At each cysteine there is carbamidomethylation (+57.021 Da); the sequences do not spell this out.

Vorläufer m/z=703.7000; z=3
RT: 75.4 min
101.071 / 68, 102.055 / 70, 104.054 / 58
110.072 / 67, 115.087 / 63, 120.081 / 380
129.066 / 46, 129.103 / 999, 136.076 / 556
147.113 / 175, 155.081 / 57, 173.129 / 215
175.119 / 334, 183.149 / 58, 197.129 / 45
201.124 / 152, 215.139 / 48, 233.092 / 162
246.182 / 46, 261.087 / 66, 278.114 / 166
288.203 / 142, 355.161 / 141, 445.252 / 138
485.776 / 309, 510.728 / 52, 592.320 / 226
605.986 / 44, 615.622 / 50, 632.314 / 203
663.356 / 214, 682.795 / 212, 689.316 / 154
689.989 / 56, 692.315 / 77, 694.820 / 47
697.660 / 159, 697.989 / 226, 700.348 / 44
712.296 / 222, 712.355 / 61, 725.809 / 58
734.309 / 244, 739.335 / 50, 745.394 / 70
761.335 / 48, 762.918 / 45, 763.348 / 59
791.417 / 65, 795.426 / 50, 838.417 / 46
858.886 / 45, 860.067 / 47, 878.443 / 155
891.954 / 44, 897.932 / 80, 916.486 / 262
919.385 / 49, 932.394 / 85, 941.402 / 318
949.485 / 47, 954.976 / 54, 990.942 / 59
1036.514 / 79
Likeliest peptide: YNPEQTKVLSASQAFAAQR
Certainty: 90%
Other possibilities: n/a
Monoisotopic mass: 2108.0651 Da
Share of listed intensity explained: 34%
Protein match: 1-acyl-sn-glycerol-3-phosphate acyltransferase epsilon (AGPAT5, Q9NUQ2)
Residues: 177-195
Observed mass: 2108.078 Da
Order not shown by the fragments: Y1-N2, P3-L9, A16-Q18
Annotation: Y immonium = 136.076; F immonium = 120.081; y1 = 175.119; y17^2+ = 916.486; y5 = 592.320; y6 = 663.356; b2 = 278.114; y8 = 878.443; int(PEQ) = 355.161; y4 = 445.252; y10 = 1036.514; E immonium = 102.055; Q immonium = 101.071; b2-NH3 = 261.087; y7 = 791.417; y9 = 949.485

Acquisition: Organism of origin: Homo sapiens. The sample: strain: K562; material: nuclear fraction; extract: total protein; method: nanoLC-MS/MS Q Exactive Plus, data-dependent. Enzymatic digestion was performed using trypsin. These are HCD spectra.